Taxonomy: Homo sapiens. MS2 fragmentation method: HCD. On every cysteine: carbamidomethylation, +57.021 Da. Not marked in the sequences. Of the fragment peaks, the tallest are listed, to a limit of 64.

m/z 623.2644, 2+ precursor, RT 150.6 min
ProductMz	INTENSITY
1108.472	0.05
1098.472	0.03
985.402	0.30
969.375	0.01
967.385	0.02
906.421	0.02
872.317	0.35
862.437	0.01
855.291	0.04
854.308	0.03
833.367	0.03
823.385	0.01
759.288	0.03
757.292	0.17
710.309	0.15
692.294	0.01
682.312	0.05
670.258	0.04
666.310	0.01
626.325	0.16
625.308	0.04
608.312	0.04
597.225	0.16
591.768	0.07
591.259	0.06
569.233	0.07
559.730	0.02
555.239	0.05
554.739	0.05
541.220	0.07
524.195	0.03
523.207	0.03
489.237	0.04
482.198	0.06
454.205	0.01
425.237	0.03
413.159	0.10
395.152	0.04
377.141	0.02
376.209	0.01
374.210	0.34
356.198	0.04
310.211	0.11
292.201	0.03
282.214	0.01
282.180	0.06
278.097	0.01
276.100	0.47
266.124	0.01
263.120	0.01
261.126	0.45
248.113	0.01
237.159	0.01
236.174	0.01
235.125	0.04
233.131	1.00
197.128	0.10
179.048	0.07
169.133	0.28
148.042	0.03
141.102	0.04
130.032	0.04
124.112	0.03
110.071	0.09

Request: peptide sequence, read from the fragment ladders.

For precursor m/z 623.2644 and charge 2+: neutral mass 1244.514 Da.

From the C-terminus, the y series, with water plus one proton (19.018) as its origin:
y1 179.048: +160.030 = C(+57.02)
y2 276.100: +97.052 = P
y3 413.159: +137.059 = H
y4 541.220: +128.061 = Q
y5 670.258: +129.038 = E
y6 757.292: +87.034 = S
y7 872.317: +115.025 = D
y8 985.402: +113.085 = L/I
Intact peptide (MH+) less the final y ion: 260.12 = a gap that fits L/I + M(+15.99), or P + Y (order open)

Take a proton (1.007) as the start and read the b series from the N-terminus:
b2 261.126: +260.119 = a gap that fits L/I + M(+15.99), or P + Y (order open)
b3 374.210: +113.084 = L/I
b4 489.237: +115.027 = D
b 833.367: +344.130 = a gap of unknown composition
Taking water and the last b ion from MH+ leaves 394.14 = a gap of unknown composition

These steps get as far as <gap 260.119>LDSEQHPC, leaving the gaps open. Read L as L or I.

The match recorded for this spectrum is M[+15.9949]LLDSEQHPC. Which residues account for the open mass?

M[+15.9949]L weighs 260.119, for the gap of 260.119.
The whole peptide comes to 1244.517 Da, against 1244.514 measured.

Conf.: 99%
Interpreted peaks: a2 at 233.131 | y2 at 276.100 | b2 at 261.126 | y7 at 872.317 | b3 at 374.210 | y8 at 985.402 | y6 at 757.292 | b3-CH4SO at 310.211 | y3 at 413.159 | b2-CH4SO at 197.128 | immonium H at 110.071 | y4 at 541.220 | y1 at 179.048 | internal SEQH at 482.198 | b4 at 489.237 | y7-NH3 at 855.291 | y5 at 670.258 | b3-H2O at 356.198 | y4-NH3 at 524.195 | b4-CH4SO at 425.237 | y4-H2O at 523.207 | y7-H2O at 854.308 | b7 at 833.367 | y8-H2O at 967.385 | internal QH at 266.124